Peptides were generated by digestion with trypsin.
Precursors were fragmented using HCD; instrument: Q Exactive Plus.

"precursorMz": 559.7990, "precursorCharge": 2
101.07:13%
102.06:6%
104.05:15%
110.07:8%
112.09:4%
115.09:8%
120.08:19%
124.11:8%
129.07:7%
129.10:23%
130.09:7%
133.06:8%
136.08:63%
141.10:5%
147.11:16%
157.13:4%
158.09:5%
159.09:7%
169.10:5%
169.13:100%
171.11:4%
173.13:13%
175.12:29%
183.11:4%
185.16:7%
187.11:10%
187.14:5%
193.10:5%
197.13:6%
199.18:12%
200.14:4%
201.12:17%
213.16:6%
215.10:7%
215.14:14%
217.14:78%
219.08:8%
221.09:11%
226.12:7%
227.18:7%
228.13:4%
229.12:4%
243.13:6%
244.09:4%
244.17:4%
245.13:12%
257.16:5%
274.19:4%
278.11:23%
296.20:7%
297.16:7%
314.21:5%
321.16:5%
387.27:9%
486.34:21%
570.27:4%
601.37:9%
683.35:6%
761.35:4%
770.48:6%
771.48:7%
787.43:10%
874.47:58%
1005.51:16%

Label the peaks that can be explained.
immonium E	102.06
immonium M	104.05
immonium R-NH3	112.09
y1-NH3	158.09
y1	175.12
a2	217.14
b2	245.13
y2-NH3	257.16
y2	274.19
y3	387.27
y4	486.34
y5	601.37
y7	787.43
y8	874.47
y9	1005.51

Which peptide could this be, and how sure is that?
{"IMSGEDVIVR": 0.99}